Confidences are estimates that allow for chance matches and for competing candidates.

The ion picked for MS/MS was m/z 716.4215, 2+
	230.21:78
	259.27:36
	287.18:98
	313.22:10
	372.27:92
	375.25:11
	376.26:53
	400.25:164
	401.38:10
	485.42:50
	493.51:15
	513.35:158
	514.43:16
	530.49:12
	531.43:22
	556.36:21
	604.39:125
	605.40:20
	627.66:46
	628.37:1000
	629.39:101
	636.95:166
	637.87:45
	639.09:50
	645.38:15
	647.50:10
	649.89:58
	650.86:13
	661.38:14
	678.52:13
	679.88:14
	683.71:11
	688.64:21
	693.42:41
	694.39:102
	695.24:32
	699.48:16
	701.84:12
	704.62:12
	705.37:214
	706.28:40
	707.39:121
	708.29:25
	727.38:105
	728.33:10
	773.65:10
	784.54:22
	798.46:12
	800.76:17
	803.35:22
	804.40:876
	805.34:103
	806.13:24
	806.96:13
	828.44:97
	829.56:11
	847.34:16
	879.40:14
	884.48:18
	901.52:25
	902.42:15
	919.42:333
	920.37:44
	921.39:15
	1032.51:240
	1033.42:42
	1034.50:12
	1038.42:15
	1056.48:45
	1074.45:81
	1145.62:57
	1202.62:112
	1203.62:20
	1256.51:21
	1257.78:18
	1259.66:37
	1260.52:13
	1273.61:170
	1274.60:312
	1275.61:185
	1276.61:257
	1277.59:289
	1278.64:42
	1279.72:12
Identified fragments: {"376.26": "y1", "604.39": "y2", "705.37": "y3", "804.40": "y4", "919.42": "y5", "1032.51": "y6", "1145.62": "y7", "287.18": "b1", "400.25": "b2", "513.35": "b3", "628.37": "b4", "727.38": "b5", "828.44": "b6", "1056.48": "b7", "901.52": "y5-H2O", "259.27": "a1", "372.27": "a2", "485.42": "a3", "707.39": "parent-H2O(2+)", "401.38": "b2 isotope", "514.43": "b3 isotope", "605.40": "y2 isotope", "629.39": "b4 isotope", "706.28": "y3 isotope", "728.33": "b5 isotope", "805.34": "y4 isotope", "829.56": "b6 isotope", "920.37": "y5 isotope", "1033.42": "y6 isotope"}
Candidate sequences: {"[+229.1629]-GLLDVTC[+125.0477]K[+229.1629]": 0.99}
Precursor error: +5.3 ppm; Explained intensity: 62%; Bond coverage: 7 of 7; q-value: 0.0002; Taxon: Mus musculus; Observed mass: 1430.828 Da; Order not fixed by the main ion series: none

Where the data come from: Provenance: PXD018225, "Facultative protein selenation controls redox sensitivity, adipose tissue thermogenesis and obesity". Sample source (organism): Mus musculus. The digest was prepared with trypsin. Fragment spectra were generated by CID and measured on LTQ Orbitrap Velos. Expect fragment mass errors of up to 0.5 m/z.